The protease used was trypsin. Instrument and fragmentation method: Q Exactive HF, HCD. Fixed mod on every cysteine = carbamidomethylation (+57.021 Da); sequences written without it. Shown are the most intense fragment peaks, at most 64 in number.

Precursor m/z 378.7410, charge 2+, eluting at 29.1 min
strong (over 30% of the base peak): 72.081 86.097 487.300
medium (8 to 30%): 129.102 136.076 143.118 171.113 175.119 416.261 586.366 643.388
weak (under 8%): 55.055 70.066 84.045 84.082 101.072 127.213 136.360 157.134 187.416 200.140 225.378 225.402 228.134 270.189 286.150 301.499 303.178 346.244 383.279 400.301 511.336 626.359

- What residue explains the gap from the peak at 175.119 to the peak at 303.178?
  The residue mass of glutamine (Q) is 128.059, which matches the gap of 128.059.

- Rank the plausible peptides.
  LGVAIQR [confident]

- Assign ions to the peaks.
  175.119 y1 +R, 303.178 y2 +Q, 416.261 y3 +I, 487.300 y4 +A, 586.366 y5 +V, 643.388 y6 +G, 171.113 b2 +LG, 286.150 y2-NH3, 626.359 y6-NH3, 143.118 a2, 228.134 internal-GVA, 72.081 Imm-V, 84.045 Imm-Q-NH3, 86.097 Imm-L/I, 101.072 Imm-Q

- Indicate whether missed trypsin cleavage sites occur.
  Missed sites: 0.

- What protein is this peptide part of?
  Elongation factor G (fusA, A0ABY6IAE1), residues 436 to 442.

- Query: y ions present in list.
  y1, y2, y3, y4, y5 and y6.

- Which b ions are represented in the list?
  b2.